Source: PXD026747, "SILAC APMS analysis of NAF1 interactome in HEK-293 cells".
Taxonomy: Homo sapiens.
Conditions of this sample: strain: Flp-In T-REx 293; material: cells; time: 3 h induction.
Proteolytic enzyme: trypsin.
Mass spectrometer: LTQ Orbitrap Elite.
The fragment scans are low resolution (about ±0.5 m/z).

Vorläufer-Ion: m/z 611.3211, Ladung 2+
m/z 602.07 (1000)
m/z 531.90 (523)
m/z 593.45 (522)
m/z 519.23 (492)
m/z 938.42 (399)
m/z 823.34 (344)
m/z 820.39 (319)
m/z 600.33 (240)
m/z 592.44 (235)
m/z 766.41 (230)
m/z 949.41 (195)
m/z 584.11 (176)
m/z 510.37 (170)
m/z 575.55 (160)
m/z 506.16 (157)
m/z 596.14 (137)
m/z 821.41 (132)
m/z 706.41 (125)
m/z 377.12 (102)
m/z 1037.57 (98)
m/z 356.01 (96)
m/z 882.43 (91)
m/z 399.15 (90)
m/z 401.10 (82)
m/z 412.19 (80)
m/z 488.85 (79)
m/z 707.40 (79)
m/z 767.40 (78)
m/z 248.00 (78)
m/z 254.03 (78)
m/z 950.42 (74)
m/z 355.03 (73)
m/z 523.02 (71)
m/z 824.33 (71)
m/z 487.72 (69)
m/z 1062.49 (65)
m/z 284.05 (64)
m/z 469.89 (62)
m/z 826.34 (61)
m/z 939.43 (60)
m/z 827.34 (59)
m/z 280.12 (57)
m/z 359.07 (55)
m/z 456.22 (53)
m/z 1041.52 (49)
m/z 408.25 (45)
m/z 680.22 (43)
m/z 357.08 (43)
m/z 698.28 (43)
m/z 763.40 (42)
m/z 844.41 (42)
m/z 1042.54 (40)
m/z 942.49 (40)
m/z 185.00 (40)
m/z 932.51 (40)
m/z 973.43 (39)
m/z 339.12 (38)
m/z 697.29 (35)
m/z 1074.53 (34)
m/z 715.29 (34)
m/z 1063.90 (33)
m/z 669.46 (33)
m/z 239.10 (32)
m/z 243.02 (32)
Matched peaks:
- b2+, 185.00
- y2+, 280.12
- b3+, 284.05
- b4+, 399.15
- y3+, 408.25
- y7++, 412.19
- b5+, 456.22
- y8++, 469.89
- y9-H2O++, 510.37
- y9++, 519.23
- parent-H2O++, 602.07
- y5+, 669.46
- y6+, 766.41
- y6+ iso1, 767.40
- y7+, 823.34
- y7+ iso1, 824.33
- y8+, 938.42
- y8+ iso1, 939.43
- b9+, 942.49
- y9+, 1037.57
- b10+, 1041.52
- b10+ iso1, 1042.54
Top hit: ALVDGPC[+57.0215]TQVR[+6.0201] [0.99]
Mods: carbamidomethylation on C7 and a heavy SILAC label on R11
Calculated mass: 1220.6279 Da
Error: -0.2 ppm
Cleavages seen: 8 of 10
Protein match: Large ribosomal subunit protein eL14 (RPL14, P50914)
Order taken from the database: A1-L2, C7-T8